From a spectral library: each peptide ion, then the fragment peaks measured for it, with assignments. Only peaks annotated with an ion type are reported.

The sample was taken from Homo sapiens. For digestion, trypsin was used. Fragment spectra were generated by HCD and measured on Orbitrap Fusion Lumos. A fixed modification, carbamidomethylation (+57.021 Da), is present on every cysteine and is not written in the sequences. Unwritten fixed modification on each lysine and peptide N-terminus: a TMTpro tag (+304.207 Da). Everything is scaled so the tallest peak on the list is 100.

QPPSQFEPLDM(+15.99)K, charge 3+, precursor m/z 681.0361
1) 120.08: 18% imm. F
2) 183.15: 16% int(PL-28)
3) 199.11: 2% int(EP-28)
4) 211.14: 6% int(PL)
5) 227.10: 3% int(EP)
6) 264.13: 3% int(PPS-18)
7) 277.12: 4% int(FE)
8) 282.14: 3% int(PPS)
9) 305.21: 8% cleaved tag
10) 325.20: 2% y3-64^2
11) 326.17: 10% int(PLD)
12) 357.19: 4% y3^2
13) 405.28: 8% a1
14) 410.20: 11% int(PPSQ)
15) 430.26: 6% y5-64^2
16) 433.27: 100% b1
17) 451.32: 24% y1
18) 453.26: 3% y5-18^2
19) 462.26: 31% y5^2
20) 473.21: 2% int(PLDM(+15.99))
21) 530.33: 6% b2
22) 534.36: 12% y2-64
23) 557.27: 6% int(PPSQF)
24) 598.36: 29% y2
25) 649.38: 18% y3-64
26) 686.31: 20% int(PPSQFE)
27) 696.40: 3% b4-18
28) 713.38: 20% y3
29) 714.41: 5% b4
30) 762.47: 5% y4-64
31) 814.47: 2% a5
32) 824.46: 3% b5-18
33) 826.46: 4% y4
34) 842.47: 19% b5
35) 859.52: 23% y5-64
36) 923.52: 21% y5
37) 989.54: 5% b6
38) 1090.59: 2% a7
39) 1091.59: 2% a7 13C
40) 1118.58: 11% b7
Probability: 0.99

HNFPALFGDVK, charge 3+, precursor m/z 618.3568
1) 110.07: 3% imm. H
2) 120.08: 23% imm. F
3) 141.10: 11% int(PA-28)
4) 169.10: 24% int(PA)
5) 205.10: 2% int(FG)
6) 221.64: 6% b1^2
7) 233.16: 5% int(LF-28)
8) 245.13: 2% int(FP)
9) 261.16: 2% int(LF)
10) 278.66: 59% b2^2
11) 282.18: 17% int(PAL)
12) 305.21: 13% cleaved tag
13) 316.17: 4% int(FPA)
14) 320.12: 10% int(FGD)
15) 343.19: 2% b3-18^2
16) 343.68: 2% b3-17^2
17) 352.20: 100% b3^2
18) 400.72: 26% b4^2
19) 414.28: 5% a1
20) 427.73: 7% b5-17^2
21) 429.25: 2% int(FPAL)
22) 433.31: 2% y1-18
23) 436.24: 65% b5^2
24) 442.27: 24% b1
25) 451.32: 59% y1
26) 492.78: 8% b6^2
27) 528.32: 4% a2
28) 550.39: 35% y2
29) 556.32: 35% b2
30) 601.30: 3% int(PALFGD)
31) 665.42: 15% y3
32) 675.39: 17% a3
33) 685.37: 3% b3-18
34) 686.36: 2% b3-17
35) 703.38: 55% b3
36) 722.44: 57% y4
37) 800.44: 3% b4
38) 843.48: 3% a5
39) 854.45: 2% b5-17
40) 869.50: 36% y5
41) 871.47: 11% b5
42) 956.56: 3% a6
43) 982.59: 9% y6
44) 984.56: 4% b6
45) 1053.63: 4% y7
46) 1150.68: 3% y8
Probability: 0.99

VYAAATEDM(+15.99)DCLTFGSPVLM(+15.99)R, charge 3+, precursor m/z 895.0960
1) 175.12: 16% y1
2) 258.16: 7% y2-64
3) 305.21: 6% cleaved tag
4) 322.15: 13% y2
5) 346.12: 16% int(TED)
6) 357.16: 6% int(CLT-18)
7) 371.24: 11% y3-64
8) 375.17: 4% int(CLT)
9) 376.29: 7% a1
10) 378.10: 22% int(DM(+15.99)D)
11) 404.28: 48% b1
12) 417.16: 5% int(ATED)
13) 435.24: 15% y3
14) 507.14: 6% int(EDM(+15.99)D)
15) 567.36: 32% y5-64
16) 631.36: 34% y5
17) 638.38: 68% b3
18) 654.39: 21% y6-64
19) 681.43: 6% a4
20) 709.42: 100% b4
21) 711.41: 77% y7-64
22) 718.39: 14% y6
23) 752.46: 6% a5
24) 775.41: 51% y7
25) 780.46: 96% b5
26) 858.48: 64% y8-64
27) 863.50: 14% b6-18
28) 881.50: 44% b6
29) 922.48: 40% y8
30) 959.53: 84% y9-64
31) 992.54: 12% b7-18
32) 1010.55: 37% b7
33) 1023.53: 44% y9
34) 1072.61: 33% y10-64
35) 1125.57: 32% b8
36) 1136.61: 14% y10
37) 1232.65: 10% y11-64
38) 1272.61: 5% b9
39) 1273.61: 5% b9 13C
40) 1296.64: 5% y11
41) 1323.64: 7% b10-64
42) 1347.67: 8% y12-64
43) 1387.64: 11% b10
44) 1411.66: 6% y12
Probability: 0.99

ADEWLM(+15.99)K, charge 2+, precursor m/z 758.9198
1) 305.21: 5% cleaved tag
2) 348.26: 3% a1
3) 376.25: 6% b1
4) 451.32: 10% y1
5) 491.28: 14% b2
6) 534.36: 12% y2-64
7) 592.33: 2% a3
8) 598.36: 5% y2
9) 620.32: 13% b3
10) 647.44: 7% y3-64
11) 711.44: 4% y3
12) 726.92: 100% p-64^2
13) 749.92: 2% p-18^2
14) 778.41: 8% a4
15) 806.40: 15% b4
16) 833.52: 6% y4-64
17) 891.49: 4% a5
18) 897.52: 2% y4
19) 919.48: 17% b5
20) 962.56: 6% y5-64
21) 1002.52: 6% b6-64
22) 1026.56: 3% y5
23) 1066.52: 2% b6
24) 1077.59: 5% y6-64
25) 1141.59: 2% y6
Probability: 0.99